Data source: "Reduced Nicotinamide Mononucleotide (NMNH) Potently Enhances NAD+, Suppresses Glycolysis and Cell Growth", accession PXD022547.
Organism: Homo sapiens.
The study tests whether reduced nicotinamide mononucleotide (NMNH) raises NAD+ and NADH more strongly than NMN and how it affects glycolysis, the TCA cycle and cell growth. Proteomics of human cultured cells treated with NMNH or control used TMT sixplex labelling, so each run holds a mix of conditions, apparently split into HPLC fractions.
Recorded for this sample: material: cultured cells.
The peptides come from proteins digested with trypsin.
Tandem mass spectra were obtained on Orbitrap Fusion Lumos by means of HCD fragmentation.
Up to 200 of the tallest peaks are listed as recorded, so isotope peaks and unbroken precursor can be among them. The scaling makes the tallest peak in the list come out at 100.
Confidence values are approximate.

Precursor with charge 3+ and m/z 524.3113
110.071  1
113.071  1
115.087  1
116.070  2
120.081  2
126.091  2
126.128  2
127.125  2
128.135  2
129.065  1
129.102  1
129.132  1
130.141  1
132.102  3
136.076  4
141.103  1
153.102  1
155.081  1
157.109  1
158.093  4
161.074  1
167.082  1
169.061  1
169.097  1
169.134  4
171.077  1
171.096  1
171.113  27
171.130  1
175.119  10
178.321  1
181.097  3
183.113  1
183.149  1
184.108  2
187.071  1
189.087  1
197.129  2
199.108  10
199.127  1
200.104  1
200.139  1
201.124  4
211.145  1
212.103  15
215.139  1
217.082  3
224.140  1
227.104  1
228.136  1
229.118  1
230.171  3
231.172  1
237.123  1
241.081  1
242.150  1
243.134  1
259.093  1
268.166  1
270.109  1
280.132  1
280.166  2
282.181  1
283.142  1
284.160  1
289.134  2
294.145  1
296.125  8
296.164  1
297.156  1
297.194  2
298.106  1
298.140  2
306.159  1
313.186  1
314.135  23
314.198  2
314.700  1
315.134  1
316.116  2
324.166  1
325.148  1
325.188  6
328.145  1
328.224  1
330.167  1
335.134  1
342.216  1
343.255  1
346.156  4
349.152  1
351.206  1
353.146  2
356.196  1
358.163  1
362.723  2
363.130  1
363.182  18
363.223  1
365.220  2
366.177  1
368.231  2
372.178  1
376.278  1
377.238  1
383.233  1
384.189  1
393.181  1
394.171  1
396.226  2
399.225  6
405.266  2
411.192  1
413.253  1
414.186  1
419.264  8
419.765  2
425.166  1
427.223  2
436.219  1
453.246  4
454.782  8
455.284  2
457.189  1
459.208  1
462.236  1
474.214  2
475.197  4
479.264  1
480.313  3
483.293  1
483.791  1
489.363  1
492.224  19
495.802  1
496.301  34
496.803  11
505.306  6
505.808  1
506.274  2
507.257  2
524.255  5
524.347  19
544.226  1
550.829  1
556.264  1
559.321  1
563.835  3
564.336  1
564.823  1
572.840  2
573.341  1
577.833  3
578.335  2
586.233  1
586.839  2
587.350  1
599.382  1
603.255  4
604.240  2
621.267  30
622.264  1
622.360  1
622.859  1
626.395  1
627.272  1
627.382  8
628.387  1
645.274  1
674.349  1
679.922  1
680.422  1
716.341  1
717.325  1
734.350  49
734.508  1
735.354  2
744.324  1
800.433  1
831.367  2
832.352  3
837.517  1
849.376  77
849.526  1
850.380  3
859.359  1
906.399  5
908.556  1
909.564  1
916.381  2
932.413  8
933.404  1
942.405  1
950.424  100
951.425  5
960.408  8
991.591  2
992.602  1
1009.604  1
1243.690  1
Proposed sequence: (tmt)-IHFPLATYAPVI
Chance of being right: 90%
Chemical formula: C75[13C]4H120N15[15N]O17 | Monoisotopic mass: 1569.9122 Da | Precursor mass error: -0.1 ppm | Matched intensity: 17% | Backbone bonds with an ion: 10 of 11 | Residues whose order the peaks leave open: P10-V11
Fragment matches: 496.301 -> b7-H2O^2+, 496.803 -> b7-H2O^2+ 13C, 627.382 -> b3, 419.264 -> b5^2+, 454.782 -> b6^2+, 505.306 -> b7^2+, 136.076 -> Y immonium, 480.313 -> b2, 577.833 -> b8-H2O^2+, 230.171 -> intact tag, 132.102 -> y1, 991.591 -> b7-H2O, 362.723 -> b4^2+, 419.765 -> b5^2+ 13C, 314.198 -> b3^2+, 455.284 -> b6^2+ 13C, 586.839 -> b8^2+, 120.081 -> F immonium, 127.125 -> reporter ion, 128.135 -> reporter ion, 578.335 -> b8-H2O^2+ 13C, 126.128 -> reporter ion, 505.808 -> b7^2+ 13C, 1009.604 -> b7, 628.387 -> b3 13C, 129.132 -> reporter ion, 908.556 -> b6, 837.517 -> b5, 343.255 -> b1, 622.360 -> b9^2+, 328.224 -> y3, 130.141 -> reporter ion, 599.382 -> a3, 314.700 -> b3^2+ 13C, 622.859 -> b9^2+ 13C, 363.223 -> b4^2+ 13C, 231.172 -> intact tag 13C, 909.564 -> b6 13C, 110.071 -> H immonium, 992.602 -> b7-H2O 13C